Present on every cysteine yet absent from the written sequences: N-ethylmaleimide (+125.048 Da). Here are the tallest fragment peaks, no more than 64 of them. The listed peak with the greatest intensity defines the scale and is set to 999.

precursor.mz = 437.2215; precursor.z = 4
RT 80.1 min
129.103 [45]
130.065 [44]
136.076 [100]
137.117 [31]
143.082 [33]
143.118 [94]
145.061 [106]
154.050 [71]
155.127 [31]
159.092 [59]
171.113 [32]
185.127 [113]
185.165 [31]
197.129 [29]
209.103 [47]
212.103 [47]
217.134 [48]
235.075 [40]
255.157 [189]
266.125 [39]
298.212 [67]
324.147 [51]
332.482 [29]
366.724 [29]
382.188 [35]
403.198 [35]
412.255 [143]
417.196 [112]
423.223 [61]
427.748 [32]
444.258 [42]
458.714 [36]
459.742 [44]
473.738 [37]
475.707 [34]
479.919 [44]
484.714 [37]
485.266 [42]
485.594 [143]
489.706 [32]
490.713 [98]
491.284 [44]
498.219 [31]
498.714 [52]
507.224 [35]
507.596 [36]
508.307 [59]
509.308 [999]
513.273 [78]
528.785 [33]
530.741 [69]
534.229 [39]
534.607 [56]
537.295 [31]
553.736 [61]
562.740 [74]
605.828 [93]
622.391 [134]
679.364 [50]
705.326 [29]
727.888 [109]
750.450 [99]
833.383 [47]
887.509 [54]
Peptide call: GSM[Oxidation]PFHWHQLPNLR[Label:13C(6)15N(4)]
Estimated confidence: almost certain, 99%
Chemical formula: C73[13C]6H114N20[15N]4O19S | Monoisotopic mass: 1744.8495 Da | Precursor mass error: +4.2 ppm | Share of listed intensity explained: 64% | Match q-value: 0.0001 | Source protein: Phosphatidylinositol-3-phosphatase SAC1 (Sac1, Q9W0I6) | Location: 257-270 | Observed mass: 1744.857 Da
Peak labels: 185.127 = y1, 298.212 = y2, 412.255 = y3, 509.308 = y4, 255.157 = y4++, 622.391 = y5, 750.450 = y6, 887.509 = y7, 444.258 = y7++, 537.295 = y8++, 605.828 = y9++, 679.364 = y10++, 727.888 = y11++, 485.594 = y11+++, 534.607 = y12+++, 145.061 = b2, 498.714 = b8++, 562.740 = b9++, 528.785 = y8-NH3++, 489.706 = b8-H2O++, 553.736 = b9-H2O++, 212.103 = internal PN, 235.075 = internal SM[Oxidation], 266.125 = internal HQ, 324.147 = internal HW, 382.188 = internal PFH, 705.326 = internal PFHWH, 833.383 = internal PFHWHQ, 159.092 = immonium W

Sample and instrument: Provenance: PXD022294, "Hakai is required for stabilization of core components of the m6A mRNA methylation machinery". Sample organism: Drosophila melanogaster. S2R+ cells depleted by dsRNA over 6 days, MG132 for 6 h before RIPA lysis; SILAC heavy/light lysates mixed 1:1, in-gel trypsin digestion, C18 StageTips; LC-MS/MS on Q Exactive Plus, MaxQuant quantification. Conditions of this sample: strain: S2R+; material: cells; silac mix: Hakai knockdown (heavy) vs lacZ control knockdown (light), forward. Proteolytic enzyme: trypsin. Instrument: Q Exactive Plus; fragmentation: HCD.